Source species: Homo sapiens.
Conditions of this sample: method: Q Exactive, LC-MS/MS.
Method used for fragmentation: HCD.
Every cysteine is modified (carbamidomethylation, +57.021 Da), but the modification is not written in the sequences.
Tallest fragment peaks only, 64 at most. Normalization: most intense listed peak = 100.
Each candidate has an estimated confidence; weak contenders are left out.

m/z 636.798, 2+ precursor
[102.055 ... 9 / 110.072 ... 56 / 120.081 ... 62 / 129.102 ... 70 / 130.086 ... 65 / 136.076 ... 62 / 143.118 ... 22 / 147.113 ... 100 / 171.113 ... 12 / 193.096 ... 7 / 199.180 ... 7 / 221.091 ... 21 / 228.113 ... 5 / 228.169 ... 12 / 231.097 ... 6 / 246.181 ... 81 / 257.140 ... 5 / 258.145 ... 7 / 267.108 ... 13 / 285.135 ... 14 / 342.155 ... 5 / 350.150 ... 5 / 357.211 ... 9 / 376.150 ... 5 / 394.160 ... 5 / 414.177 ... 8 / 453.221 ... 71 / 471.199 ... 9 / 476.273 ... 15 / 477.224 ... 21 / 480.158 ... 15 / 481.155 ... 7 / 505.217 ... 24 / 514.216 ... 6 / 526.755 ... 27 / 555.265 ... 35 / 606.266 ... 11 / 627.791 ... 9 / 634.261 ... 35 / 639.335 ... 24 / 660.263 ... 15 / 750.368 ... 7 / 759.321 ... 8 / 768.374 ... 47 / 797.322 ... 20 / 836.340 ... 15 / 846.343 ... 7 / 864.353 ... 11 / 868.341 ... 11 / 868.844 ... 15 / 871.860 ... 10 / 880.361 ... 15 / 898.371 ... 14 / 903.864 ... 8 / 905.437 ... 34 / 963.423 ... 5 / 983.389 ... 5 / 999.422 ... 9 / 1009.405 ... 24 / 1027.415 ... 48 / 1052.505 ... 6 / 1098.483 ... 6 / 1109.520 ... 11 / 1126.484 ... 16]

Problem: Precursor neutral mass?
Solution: 1271.581 Da, from (m/z − 1.00728) × 2.

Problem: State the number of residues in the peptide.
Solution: 10 residues in total.

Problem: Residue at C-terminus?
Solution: The residue is lysine (K).

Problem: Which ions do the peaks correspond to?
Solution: 147.113 -> y1 +K | 246.181 -> y2 +V | 476.273 -> y4 +TE | 639.335 -> y5 +Y | 768.374 -> y6 +E | 905.437 -> y7 +H | 453.221 -> y7^2 | 1052.505 -> y8 +F | 526.755 -> y8^2 | 1109.520 -> y9 +G | 555.265 -> y9^2 | 221.091 -> b2 +YG | 505.217 -> b4 +FH | 634.261 -> b5 +E | 797.322 -> b6 +Y | 898.371 -> b7 +T | 1027.415 -> b8 +E | 514.216 -> b8^2 | 1126.484 -> b9 +V | 129.102 -> y1-18 | 130.086 -> y1-17 | 228.169 -> y2-18 | 357.211 -> y3-18 | 750.368 -> y6-18 | 350.150 -> b3-18 | 880.361 -> b7-18 | 1009.405 -> b8-18 | 193.096 -> a2 | 477.224 -> a4 | 606.266 -> a5 | 999.422 -> a8 | 1098.483 -> a9 | 627.791 -> parent-18^2 | 231.097 -> int. TE | 257.140 -> int. FH-28 | 267.108 -> int. HE | 285.135 -> int. FH | 342.155 -> int. GFH | 376.150 -> int. EYT-18 | 394.160 -> int. EYT | 414.177 -> int. FHE | 471.199 -> int. GFHE | 102.055 -> immonium E | 110.072 -> immonium H | 120.081 -> immonium F | 136.076 -> immonium Y

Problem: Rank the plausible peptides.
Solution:
1. YGFHEYTEVK (confidence 99%)

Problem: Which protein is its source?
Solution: Aldehyde dehydrogenase 1A1 (ALDH1A1, P00352), residues 481 to 490.

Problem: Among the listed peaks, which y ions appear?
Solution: y1, y2, y4, y5, y6, y7, y8 and y9.

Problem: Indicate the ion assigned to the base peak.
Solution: m/z 147.113 corresponds to y1, i.e. the last residue (K), charge 1+.